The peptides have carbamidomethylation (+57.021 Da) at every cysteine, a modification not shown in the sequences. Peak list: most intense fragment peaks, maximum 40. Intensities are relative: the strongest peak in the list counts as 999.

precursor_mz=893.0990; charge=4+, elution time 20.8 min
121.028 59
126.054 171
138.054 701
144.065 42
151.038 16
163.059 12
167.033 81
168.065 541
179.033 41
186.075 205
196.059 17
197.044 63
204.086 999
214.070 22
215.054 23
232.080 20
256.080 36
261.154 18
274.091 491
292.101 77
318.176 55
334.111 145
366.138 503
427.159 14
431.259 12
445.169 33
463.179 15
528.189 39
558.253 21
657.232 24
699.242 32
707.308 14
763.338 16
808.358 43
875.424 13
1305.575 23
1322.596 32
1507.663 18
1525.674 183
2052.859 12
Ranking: unknown
Observed mass: 3568.367 Da

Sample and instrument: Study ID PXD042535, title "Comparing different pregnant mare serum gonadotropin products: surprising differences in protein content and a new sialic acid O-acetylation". Material from Equus caballus was analysed. 50 µg of each product digested by modified FASP (3K MWCO filter, DTT reduction, iodoacetamide alkylation) with trypsin or GluC for 16 h, C18 ZipTip desalting; LC-MS/MS on Q Exactive. Sample conditions: material: pregnant mare serum gonadotropin product; product: company A. Enzyme: trypsin. Acquisition instrument: Q Exactive.